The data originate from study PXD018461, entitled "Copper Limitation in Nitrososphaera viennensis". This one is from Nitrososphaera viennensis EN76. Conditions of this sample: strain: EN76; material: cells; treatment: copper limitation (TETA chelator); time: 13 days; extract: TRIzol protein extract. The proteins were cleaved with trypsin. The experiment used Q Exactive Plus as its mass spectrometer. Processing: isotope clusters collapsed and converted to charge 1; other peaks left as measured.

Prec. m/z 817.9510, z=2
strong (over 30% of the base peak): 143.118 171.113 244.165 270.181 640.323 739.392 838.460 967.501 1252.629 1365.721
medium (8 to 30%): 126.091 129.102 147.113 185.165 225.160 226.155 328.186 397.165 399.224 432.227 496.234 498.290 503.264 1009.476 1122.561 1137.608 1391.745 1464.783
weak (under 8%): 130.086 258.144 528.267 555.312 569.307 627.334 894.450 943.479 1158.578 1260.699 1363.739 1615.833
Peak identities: 147.11 y1 | 244.17 y2 | 432.23 y4 | 503.26 y5 | 640.32 y6 | 739.39 y7 | 838.46 y8 | 967.50 y9 | 1137.61 y10 | 569.31 y10^2+ | 1252.63 y11 | 1365.72 y12 | 1464.78 y13 | 171.11 b2 | 270.18 b3 | 498.29 b5 | 399.22 b7^2+ | 1260.70 b12 | 1391.75 b13 | 129.10 y1-H2O | 130.09 y1-NH3 | 226.16 y2-H2O | 143.12 a2 | 1363.74 a13 | 328.19 int(VLD) | 397.17 int(HAGM) | 528.27 int(LDK(ac)E) | 126.09 imm. K(ac)-NH3
Proposed sequence: GIVLDK(ac)EVVHAGMPK - 0.90
Chemical formula: C73H123N19O21S | Theoretical neutral mass: 1633.8862 Da | Error: +0.8 ppm | Intensity explained: 89% | Bonds covered: 13 of 14 | Source protein: Archaeal thermosome (ths5, A0A060HJE7) | Location: 223-237 | Species: Nitrososphaera viennensis | Measured neutral mass: 1633.887 Da